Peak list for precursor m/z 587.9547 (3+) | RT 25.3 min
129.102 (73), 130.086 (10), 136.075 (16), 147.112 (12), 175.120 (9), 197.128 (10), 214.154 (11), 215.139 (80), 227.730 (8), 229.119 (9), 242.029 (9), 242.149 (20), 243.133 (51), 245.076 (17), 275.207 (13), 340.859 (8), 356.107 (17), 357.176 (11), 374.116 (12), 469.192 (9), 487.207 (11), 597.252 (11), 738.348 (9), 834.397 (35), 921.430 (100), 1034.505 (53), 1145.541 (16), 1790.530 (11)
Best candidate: IEEDLQISSNNDEKK
Match confidence: 0.99
Other candidates: none
Modifications: none | Monoisotopic mass: 1760.8428 Da | Error: -0.3 ppm | Bond coverage: 7 of 14 | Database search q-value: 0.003 | Stretches of unproven order: I1-E2, E3-D4, L5-Q6, S9-E13
Ion assignments:
mz,ion
921.430,y(8)
215.139,a(2)
129.102,y(1)-H2O
1034.505,y(9)
243.133,b(2)
834.397,y(7)
242.149,internal LQ
245.076,internal ED
356.107,internal EED-H2O
1145.541,y(10)-NH3
275.207,y(2)
374.116,internal EED
147.112,y(1)
357.176,internal DLQ
487.207,b(4)
214.154,internal LQ-CO
130.086,y(1)-NH3
469.192,b(4)-H2O
229.119,internal DL

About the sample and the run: The biological material was derived from Plasmodium falciparum 3D7. Enzyme used for proteolysis: trypsin. Note that the instrument was Q Exactive HF.